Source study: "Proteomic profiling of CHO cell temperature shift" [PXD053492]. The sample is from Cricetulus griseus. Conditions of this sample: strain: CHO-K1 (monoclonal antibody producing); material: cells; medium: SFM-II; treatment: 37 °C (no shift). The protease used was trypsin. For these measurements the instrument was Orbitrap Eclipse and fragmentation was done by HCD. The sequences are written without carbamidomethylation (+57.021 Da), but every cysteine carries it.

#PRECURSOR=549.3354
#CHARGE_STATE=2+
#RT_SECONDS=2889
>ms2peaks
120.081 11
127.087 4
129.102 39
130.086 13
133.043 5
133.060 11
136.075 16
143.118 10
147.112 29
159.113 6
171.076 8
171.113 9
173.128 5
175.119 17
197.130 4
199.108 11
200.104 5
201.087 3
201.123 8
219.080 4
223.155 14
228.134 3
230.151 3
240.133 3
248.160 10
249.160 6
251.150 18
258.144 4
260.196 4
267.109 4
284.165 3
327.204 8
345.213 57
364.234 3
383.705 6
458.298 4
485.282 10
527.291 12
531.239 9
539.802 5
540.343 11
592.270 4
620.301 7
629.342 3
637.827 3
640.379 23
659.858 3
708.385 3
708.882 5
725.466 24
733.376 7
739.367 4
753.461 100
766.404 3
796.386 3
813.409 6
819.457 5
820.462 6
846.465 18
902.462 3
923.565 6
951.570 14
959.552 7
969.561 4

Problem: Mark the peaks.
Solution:
147.112 → y1 +K
248.160 → y2 +T
345.213 → y3 +P
458.298 → y4 +L
527.291 → b4
640.379 → b5 +L
753.461 → b6 +L
951.570 → b8 +PT
129.102 → y1-H2O
130.086 → y1-NH3
230.151 → y2-H2O
327.204 → y3-H2O
923.565 → y8-H2O
725.466 → a6
171.113 → internal PT-CO
199.108 → internal PT

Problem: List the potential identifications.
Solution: RLQELLPTK (confidence 0.99)

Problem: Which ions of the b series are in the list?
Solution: b4, b5, b6 and b8.

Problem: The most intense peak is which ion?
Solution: Assignment for m/z 753.461: b6, i.e. the first 6 residues (RLQELL), charge 1+.

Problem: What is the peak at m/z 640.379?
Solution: The peak at m/z 640.379 is the ion b5, which here means the first 5 residues (RLQEL), charge 1+.